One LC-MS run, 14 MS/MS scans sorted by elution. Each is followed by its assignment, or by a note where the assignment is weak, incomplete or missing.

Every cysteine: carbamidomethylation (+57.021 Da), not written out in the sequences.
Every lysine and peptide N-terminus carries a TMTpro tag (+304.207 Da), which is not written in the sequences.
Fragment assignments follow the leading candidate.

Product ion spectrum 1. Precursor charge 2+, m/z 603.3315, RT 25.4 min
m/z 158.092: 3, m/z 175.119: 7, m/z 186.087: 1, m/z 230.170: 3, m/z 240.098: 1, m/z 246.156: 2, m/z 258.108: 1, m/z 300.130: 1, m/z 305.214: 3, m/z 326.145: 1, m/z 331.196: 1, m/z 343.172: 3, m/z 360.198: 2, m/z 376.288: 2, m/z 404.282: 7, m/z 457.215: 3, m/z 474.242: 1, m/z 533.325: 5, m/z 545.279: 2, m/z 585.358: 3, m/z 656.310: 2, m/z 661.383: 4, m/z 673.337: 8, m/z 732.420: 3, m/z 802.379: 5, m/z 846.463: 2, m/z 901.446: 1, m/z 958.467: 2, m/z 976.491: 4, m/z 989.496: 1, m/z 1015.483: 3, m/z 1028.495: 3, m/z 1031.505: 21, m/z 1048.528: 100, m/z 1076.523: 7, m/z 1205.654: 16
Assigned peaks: 158.092 = y1-17, 175.119 = y1, 246.156 = y2, 300.130 = ANN internal, 305.214 = tag ion, 343.172 = y3-17, 360.198 = y3, 376.288 = a1, 404.282 = b1, 457.215 = y4-17, 474.242 = y4, 533.325 = b2, 545.279 = y5, 656.310 = y6-17, 661.383 = b3, 673.337 = y6, 732.420 = b4, 802.379 = y7, 846.463 = b5, 1205.654 = p
Top hit: VEQANNAR, probability 99%
Molecular formula: C43[13C]7H85N15[15N]2O17; Precursor error: -0.0 ppm; Bonds covered: 7 of 7; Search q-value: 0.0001; Observed mass: 1204.648 Da

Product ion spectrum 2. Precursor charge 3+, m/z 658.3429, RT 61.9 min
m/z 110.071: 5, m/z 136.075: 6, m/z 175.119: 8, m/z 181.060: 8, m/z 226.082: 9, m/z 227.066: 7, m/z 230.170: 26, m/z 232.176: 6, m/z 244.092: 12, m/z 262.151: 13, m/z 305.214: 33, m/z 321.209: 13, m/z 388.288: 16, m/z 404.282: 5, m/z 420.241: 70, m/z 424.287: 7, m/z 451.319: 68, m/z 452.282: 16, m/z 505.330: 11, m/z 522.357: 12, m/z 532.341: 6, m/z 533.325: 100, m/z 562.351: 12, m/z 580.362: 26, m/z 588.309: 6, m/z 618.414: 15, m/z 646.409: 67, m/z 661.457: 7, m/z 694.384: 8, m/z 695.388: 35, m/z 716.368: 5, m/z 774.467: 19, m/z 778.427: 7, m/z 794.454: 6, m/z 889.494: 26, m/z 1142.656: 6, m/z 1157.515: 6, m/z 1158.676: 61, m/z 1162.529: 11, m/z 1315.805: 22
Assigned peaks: 244.092 = QD internal, 305.214 = tag ion, 420.241 = b1, 451.319 = y1, 505.330 = a2, 533.325 = b2, 562.351 = y2-18, 580.362 = y2, 618.414 = a3, 646.409 = b3, 695.388 = y3, 774.467 = b4, 778.427 = y4-64, 889.494 = b5
Top hit: DLIQDQNM[Oxidation]DEK, probability 99%
Molecular formula: C70[13C]14H139N17[15N]4O30S; Precursor error: +0.0 ppm; Bonds covered: 8 of 10; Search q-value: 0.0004; Observed mass: 1972.007 Da

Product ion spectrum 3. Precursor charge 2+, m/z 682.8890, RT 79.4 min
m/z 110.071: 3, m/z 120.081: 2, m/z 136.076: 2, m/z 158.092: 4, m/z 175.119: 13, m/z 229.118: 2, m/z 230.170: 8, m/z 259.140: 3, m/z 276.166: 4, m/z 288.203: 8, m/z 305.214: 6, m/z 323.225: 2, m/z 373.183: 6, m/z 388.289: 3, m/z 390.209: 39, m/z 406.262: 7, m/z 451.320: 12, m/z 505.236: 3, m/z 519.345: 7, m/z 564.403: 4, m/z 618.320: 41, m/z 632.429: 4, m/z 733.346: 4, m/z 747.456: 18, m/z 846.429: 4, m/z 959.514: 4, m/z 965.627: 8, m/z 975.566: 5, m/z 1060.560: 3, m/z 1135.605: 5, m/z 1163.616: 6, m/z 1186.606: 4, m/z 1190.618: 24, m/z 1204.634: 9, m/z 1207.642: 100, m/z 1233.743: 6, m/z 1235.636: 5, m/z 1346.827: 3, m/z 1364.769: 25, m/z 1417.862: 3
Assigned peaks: 158.092 = y1-17, 175.119 = y1, 259.140 = y2-17, 276.166 = y2, 305.214 = tag ion, 373.183 = y3-17, 390.209 = y3, 406.262 = b1, 505.236 = y4, 519.345 = b2, 618.320 = y5, 632.429 = b3, 733.346 = y6, 747.456 = b4, 846.429 = y7, 959.514 = y8, 975.566 = b6, 1364.769 = p
Top hit: TLLDIDNTR, probability 99%
Molecular formula: C52[13C]7H102N14[15N]2O20; Precursor error: +0.2 ppm; Bonds covered: 8 of 8; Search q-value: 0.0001; Observed mass: 1363.763 Da

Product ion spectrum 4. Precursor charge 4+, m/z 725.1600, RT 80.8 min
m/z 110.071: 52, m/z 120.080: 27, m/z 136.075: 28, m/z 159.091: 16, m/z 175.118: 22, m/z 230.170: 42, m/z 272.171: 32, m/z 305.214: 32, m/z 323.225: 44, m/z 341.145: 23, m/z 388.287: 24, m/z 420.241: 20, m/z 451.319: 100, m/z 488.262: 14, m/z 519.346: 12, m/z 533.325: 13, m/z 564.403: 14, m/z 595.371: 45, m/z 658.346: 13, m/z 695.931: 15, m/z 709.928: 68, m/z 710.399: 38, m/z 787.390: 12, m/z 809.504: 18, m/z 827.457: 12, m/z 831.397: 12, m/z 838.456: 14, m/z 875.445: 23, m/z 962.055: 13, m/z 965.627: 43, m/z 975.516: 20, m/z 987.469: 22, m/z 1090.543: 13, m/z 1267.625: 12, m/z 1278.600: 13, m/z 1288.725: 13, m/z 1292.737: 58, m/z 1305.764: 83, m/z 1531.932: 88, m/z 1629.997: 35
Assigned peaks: 110.071 = Imm-H, 136.075 = Imm-Y, 305.214 = tag ion, 341.145 = PEN internal, 420.241 = b1, 451.319 = y1, 488.262 = y6^2, 533.325 = b2, 595.371 = y3, 709.928 = b7^2, 710.399 = y4, 838.456 = y5, 962.055 = b11^2, 965.627 = b3, 975.516 = y6, 1267.625 = y8, 1305.764 = b6, 1531.932 = b8
Top hit: DIKPENLLVYEHQDGSK, probability 99%
Molecular formula: C111[13C]21H212N26[15N]6O39; Precursor error: -0.2 ppm; Bonds covered: 12 of 16; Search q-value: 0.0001; Observed mass: 2896.611 Da

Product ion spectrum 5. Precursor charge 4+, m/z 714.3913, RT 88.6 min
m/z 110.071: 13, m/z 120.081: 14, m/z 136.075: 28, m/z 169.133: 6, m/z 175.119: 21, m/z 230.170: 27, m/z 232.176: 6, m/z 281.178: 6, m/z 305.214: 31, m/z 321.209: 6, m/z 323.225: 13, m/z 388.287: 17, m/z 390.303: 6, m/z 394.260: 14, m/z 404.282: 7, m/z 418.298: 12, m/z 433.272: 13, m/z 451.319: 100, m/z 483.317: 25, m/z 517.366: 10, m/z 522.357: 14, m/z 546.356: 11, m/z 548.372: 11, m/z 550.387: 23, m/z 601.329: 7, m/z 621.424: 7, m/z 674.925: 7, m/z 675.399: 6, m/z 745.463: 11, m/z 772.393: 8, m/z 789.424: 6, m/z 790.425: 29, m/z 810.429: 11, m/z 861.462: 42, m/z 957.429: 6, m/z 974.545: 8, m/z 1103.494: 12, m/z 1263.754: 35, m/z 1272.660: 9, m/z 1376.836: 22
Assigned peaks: 136.075 = Imm-Y, 175.119 = y1, 305.214 = tag ion, 483.317 = b3^2, 601.329 = y5, 745.463 = b8^2, 772.393 = y7, 1103.494 = y10, 1263.754 = b6, 1376.836 = b7
Top hit: DLKPSNILYVDESGNPESIR, probability 90%
Molecular formula: C113[13C]14H206N28[15N]4O41; Precursor error: -0.3 ppm; Bonds covered: 8 of 19; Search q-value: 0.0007; Observed mass: 2853.536 Da

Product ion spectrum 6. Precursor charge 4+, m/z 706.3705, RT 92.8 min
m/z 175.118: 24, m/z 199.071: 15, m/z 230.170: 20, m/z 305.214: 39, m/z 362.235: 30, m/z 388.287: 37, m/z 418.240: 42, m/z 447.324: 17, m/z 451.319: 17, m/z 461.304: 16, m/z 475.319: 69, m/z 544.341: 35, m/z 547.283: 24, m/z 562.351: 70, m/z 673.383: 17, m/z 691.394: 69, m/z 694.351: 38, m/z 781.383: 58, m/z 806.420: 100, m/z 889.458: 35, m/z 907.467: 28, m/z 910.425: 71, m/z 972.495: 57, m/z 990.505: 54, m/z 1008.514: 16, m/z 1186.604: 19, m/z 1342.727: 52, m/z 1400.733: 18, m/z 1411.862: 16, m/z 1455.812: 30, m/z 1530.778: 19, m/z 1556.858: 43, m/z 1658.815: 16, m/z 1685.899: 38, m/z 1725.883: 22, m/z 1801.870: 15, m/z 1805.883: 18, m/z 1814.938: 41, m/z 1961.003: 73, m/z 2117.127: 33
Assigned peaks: 175.118 = y1, 305.214 = tag ion, 362.235 = b1, 418.240 = y4, 447.324 = a2, 475.319 = b2, 544.341 = b3-18, 547.283 = y5, 562.351 = b3, 673.383 = b4-18, 691.394 = b4, 694.351 = y6, 781.383 = y7, 806.420 = b5, 889.458 = b6-18, 907.467 = b6, 910.425 = y8, 990.505 = b7-18, 1008.514 = b7, 1342.727 = y9, 1455.812 = y10, 1556.858 = y11, 1685.899 = y12, 1814.938 = y13
Top hit: GLSEDTTEETLKESFEGSVR, probability 99%
Molecular formula: C108[13C]14H198N26[15N]4O45; Precursor error: +1.8 ppm; Bonds covered: 17 of 19; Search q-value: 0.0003; Observed mass: 2821.453 Da

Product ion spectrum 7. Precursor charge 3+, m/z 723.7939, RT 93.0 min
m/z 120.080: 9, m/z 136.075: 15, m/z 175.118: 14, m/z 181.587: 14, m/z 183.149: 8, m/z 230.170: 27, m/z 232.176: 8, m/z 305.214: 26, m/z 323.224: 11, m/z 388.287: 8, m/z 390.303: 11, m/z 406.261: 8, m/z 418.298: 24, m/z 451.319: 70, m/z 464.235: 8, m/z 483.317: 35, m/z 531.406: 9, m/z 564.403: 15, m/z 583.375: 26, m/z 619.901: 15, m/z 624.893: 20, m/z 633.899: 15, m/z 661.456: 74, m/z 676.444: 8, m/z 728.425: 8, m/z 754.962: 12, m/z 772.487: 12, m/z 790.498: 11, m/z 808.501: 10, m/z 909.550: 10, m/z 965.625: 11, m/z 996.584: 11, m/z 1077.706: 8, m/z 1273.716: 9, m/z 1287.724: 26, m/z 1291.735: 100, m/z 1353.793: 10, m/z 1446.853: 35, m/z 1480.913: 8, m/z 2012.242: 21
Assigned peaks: 305.214 = tag ion, 390.303 = a1, 418.298 = b1, 451.319 = y1, 483.317 = b3^2, 564.403 = y2, 583.375 = b5^2, 624.893 = b6-18^2, 633.899 = b6^2, 661.456 = y3, 754.962 = b8^2, 772.487 = y4-18, 790.498 = y4, 965.625 = b3
Top hit: IKDLSTIEPLK, probability 70% or LKDISTLEPLK, probability 30%
I/L variants: identical fragment masses.
Observed mass: 2168.360 Da

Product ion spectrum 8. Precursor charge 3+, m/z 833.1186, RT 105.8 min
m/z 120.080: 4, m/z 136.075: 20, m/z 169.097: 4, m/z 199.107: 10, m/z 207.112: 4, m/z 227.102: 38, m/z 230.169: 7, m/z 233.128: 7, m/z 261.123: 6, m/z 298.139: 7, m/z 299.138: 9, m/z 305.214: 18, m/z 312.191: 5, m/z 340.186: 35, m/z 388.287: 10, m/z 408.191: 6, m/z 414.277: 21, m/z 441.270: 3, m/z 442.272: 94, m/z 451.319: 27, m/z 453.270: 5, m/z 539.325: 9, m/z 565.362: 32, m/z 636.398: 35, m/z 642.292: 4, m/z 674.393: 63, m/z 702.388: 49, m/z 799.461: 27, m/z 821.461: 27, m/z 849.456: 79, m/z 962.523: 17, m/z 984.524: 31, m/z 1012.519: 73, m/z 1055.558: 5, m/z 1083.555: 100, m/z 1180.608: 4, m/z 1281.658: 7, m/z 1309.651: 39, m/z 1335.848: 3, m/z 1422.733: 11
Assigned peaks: 120.080 = Imm-F, 136.075 = Imm-Y, 169.097 = AP internal, 199.107 = PE-28 internal, 227.102 = PE internal, 233.128 = PY-28 internal, 261.123 = PY internal, 298.139 = APE internal, 305.214 = tag ion, 340.186 = PEL internal, 408.191 = PYF internal, 414.277 = a1, 442.272 = b1, 451.319 = y1, 453.270 = PELL internal, 539.325 = b2, 565.362 = y2, 636.398 = y3, 642.292 = PYFYA internal, 674.393 = a3, 702.388 = b3, 799.461 = y4, 821.461 = a4, 849.456 = b4, 962.523 = y5, 984.524 = a5, 1012.519 = b5, 1055.558 = a6, 1083.555 = b6, 1180.608 = b7, 1281.658 = a8, 1309.651 = b8, 1422.733 = b9
Top hit: HPYFYAPELLYYANK, probability 99%
Molecular formula: C110[13C]14H175N21[15N]4O29; Precursor error: +0.0 ppm; Bonds covered: 14 of 14; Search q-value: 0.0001; Observed mass: 2496.334 Da

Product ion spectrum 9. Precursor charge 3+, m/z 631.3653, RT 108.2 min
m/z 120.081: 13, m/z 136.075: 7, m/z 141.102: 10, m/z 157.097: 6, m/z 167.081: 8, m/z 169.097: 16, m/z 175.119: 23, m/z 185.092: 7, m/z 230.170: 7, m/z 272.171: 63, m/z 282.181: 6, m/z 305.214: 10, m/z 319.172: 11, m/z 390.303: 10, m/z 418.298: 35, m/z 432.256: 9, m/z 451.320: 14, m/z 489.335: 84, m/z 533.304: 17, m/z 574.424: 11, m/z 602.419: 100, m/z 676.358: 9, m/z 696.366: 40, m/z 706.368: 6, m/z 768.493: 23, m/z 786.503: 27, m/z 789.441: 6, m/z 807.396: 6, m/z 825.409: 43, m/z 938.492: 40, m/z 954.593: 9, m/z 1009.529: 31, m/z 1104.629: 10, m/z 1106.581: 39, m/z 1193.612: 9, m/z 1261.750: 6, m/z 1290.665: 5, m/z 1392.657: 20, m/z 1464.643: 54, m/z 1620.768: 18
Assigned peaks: 136.075 = Imm-Y, 141.102 = PA-28 internal, 157.097 = PS-28 internal, 167.081 = PS-18 internal, 169.097 = PA internal, 175.119 = y1, 185.092 = PS internal, 282.181 = ALP internal, 305.214 = tag ion, 319.172 = y3, 390.303 = a1, 418.298 = b1, 432.256 = y4, 489.335 = b2, 533.304 = y5, 574.424 = a3, 602.419 = b3, 696.366 = y6, 768.493 = b5-18, 786.503 = b5, 807.396 = y7-18, 825.409 = y7, 938.492 = y8, 954.593 = b7, 1009.529 = y9, 1106.581 = y10, 1193.612 = y11, 1290.665 = y12
Top hit: LALPSPALEYTLGSR, probability 99%
Molecular formula: C80[13C]7H143N19[15N]2O25; Precursor error: +0.1 ppm; Bonds covered: 13 of 14; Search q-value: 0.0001; Observed mass: 1891.074 Da

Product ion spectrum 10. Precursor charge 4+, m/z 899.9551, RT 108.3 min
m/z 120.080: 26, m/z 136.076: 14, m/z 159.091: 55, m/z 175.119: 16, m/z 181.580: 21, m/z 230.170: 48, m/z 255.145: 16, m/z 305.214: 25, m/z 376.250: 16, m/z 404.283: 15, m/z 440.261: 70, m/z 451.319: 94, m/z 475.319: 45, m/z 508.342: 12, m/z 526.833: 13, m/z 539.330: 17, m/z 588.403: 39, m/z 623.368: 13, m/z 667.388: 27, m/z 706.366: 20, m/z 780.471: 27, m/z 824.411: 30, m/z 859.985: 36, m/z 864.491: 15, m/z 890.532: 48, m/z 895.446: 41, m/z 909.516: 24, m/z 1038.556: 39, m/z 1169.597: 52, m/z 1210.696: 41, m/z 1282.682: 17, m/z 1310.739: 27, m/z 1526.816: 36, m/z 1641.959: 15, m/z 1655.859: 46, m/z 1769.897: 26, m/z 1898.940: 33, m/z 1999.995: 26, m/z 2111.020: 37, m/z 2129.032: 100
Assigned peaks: 159.091 = Imm-W, 175.119 = y1, 255.145 = y2-17, 305.214 = tag ion, 404.283 = b1, 440.261 = y4, 526.833 = b4^2, 539.330 = y5, 667.388 = y6, 780.471 = y7, 895.446 = p-18^4, 909.516 = y8, 1038.556 = y9, 1169.597 = y10, 1282.682 = y11, 1310.739 = b6, 1526.816 = b8, 1655.859 = b9, 1769.897 = b10, 1898.940 = b11, 1999.995 = b12, 2111.020 = b13-18, 2129.032 = b13
Top hit: VSKEEETDENETEWLMEEIQVPAPR, probability 99%
Molecular formula: C143[13C]14H248N34[15N]4O55S; Precursor error: +1.8 ppm; Bonds covered: 18 of 24; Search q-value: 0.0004; Observed mass: 3595.791 Da

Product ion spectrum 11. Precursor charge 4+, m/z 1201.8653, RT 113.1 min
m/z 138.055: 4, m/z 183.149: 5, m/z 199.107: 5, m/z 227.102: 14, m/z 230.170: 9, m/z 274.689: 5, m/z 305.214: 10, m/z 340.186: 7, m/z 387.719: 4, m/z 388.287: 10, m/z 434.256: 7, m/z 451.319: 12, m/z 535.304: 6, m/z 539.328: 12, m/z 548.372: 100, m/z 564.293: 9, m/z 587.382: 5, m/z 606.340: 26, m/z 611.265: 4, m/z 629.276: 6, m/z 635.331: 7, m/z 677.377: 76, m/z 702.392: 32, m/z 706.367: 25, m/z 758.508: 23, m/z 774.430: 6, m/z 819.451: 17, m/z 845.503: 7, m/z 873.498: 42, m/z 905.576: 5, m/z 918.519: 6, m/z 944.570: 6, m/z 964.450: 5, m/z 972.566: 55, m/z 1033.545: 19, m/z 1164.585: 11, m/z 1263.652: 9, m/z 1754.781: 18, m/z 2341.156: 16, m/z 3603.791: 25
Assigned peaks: 199.107 = PE-28 internal, 227.102 = PE internal, 274.689 = y2^2, 305.214 = tag ion, 340.186 = PEL internal, 434.256 = b1, 451.319 = y1, 535.304 = b2, 548.372 = y2, 606.340 = b3, 629.276 = PELSSD internal, 677.377 = b4, 758.508 = y4, 774.430 = b5, 845.503 = a6, 873.498 = b6, 905.576 = y5, 944.570 = a7, 972.566 = b7
Top hit: ETAAPVVPELSSDIDSSNFDDIEDDKGDVETFPIPK, probability 90%
Molecular formula: C193[13C]21H334N42[15N]6O75; Precursor error: -0.1 ppm; Bonds covered: 11 of 35; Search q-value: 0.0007; Observed mass: 4803.432 Da

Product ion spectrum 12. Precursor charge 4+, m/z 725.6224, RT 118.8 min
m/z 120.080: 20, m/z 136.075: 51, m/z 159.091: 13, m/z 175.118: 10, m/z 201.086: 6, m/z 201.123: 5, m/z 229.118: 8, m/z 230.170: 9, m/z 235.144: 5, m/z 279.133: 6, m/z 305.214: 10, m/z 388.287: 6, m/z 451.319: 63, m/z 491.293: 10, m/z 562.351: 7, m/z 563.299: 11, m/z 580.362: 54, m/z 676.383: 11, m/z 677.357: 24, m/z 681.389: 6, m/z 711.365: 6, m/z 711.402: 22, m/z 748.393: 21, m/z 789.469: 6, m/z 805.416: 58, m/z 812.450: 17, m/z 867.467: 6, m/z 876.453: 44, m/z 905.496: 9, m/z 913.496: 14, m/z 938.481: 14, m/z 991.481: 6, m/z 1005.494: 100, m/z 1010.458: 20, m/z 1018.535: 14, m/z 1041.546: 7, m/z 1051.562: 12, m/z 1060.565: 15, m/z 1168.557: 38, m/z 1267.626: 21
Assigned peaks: 120.080 = Imm-F, 136.075 = Imm-Y, 159.091 = Imm-W, 201.086 = EA internal, 201.123 = VE-28 internal, 229.118 = VE internal, 305.214 = tag ion, 451.319 = y1, 491.293 = b1, 562.351 = y2-18, 580.362 = y2, 677.357 = b3, 711.402 = y3, 748.393 = b4, 805.416 = b5, 812.450 = y4, 876.453 = b6, 913.496 = y5, 1005.494 = b7, 1060.565 = y6, 1168.557 = b8, 1267.626 = b9
Top hit: WGEAGAEYVVESTGVFTTMEK, probability 99%
Molecular formula: C118[13C]14H201N25[15N]4O41S; Precursor error: -0.1 ppm; Bonds covered: 14 of 20; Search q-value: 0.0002; Observed mass: 2898.460 Da

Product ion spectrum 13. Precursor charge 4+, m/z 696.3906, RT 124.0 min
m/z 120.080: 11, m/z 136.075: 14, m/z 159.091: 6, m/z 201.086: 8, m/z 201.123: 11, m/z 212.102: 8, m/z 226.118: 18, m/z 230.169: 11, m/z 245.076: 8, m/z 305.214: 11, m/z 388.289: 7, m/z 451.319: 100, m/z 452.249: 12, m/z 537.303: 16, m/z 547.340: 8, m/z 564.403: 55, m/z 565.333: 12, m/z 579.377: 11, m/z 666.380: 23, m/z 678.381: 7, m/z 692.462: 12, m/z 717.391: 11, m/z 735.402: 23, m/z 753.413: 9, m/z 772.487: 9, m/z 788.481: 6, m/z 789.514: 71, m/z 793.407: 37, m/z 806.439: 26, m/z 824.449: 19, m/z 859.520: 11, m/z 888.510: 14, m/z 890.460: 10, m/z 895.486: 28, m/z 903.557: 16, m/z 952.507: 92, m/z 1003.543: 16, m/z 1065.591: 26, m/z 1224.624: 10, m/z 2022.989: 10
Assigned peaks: 201.123 = IS internal, 226.118 = PQ internal, 245.076 = DE internal, 305.214 = tag ion, 451.319 = y1, 452.249 = b1, 564.403 = y2, 565.333 = b2, 666.380 = b3, 692.462 = y3, 735.402 = b4-18, 753.413 = b4, 772.487 = y4-17, 789.514 = y4, 806.439 = b5-18, 824.449 = b5, 888.510 = b7-64, 895.486 = b6, 952.507 = b7, 1065.591 = b8
Top hit: M[Oxidation]ITSAAGIISLLDEEEPQLK, probability 99%
Molecular formula: C110[13C]14H210N24[15N]4O40S; Precursor error: +0.1 ppm; Bonds covered: 12 of 19; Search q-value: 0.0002; Observed mass: 2781.533 Da

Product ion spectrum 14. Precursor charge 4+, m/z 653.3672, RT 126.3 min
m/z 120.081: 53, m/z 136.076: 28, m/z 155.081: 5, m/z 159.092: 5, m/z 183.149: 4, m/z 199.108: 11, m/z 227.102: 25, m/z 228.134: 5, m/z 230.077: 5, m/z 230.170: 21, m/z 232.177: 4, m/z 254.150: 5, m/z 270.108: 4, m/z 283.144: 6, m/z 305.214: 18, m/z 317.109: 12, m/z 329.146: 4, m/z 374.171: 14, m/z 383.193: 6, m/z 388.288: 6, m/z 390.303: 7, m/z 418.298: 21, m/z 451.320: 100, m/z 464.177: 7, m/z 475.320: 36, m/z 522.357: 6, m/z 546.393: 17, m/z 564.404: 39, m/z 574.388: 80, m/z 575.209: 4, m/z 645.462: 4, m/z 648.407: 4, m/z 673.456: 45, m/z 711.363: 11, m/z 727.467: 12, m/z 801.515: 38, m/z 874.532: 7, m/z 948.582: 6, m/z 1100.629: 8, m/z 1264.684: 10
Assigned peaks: 120.081 = Imm-F, 136.076 = Imm-Y, 199.108 = PE-28 internal, 227.102 = PE internal, 228.134 = VQ internal, 230.077 = ND internal, 305.214 = tag ion, 317.109 = SND internal, 329.146 = NDV internal, 374.171 = FPE internal, 390.303 = a1, 418.298 = b1, 451.320 = y1, 464.177 = FSND internal, 475.320 = b2, 546.393 = a3, 564.404 = y2, 574.388 = b3, 645.462 = a4, 673.456 = b4, 727.467 = y3, 801.515 = b5, 874.532 = y4, 948.582 = b6, 1100.629 = y6, 1264.684 = b9
Top hit: IGVVQFSNDVFPEFYLK, probability 99%
Molecular formula: C113[13C]14H190N22[15N]4O32; Precursor error: +0.2 ppm; Bonds covered: 12 of 16; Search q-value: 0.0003; Observed mass: 2609.440 Da

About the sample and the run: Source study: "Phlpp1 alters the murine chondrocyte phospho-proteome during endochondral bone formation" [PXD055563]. Species of origin: Mus musculus. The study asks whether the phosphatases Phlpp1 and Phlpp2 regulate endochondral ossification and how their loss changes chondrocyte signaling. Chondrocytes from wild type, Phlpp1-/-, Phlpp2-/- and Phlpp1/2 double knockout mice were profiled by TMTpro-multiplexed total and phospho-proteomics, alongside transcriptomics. Conditions of this sample: material: chondrocytes; extract: total protein (unenriched); fraction: 04. Cleaved with trypsin. The mass spectrometer was Orbitrap Fusion Lumos.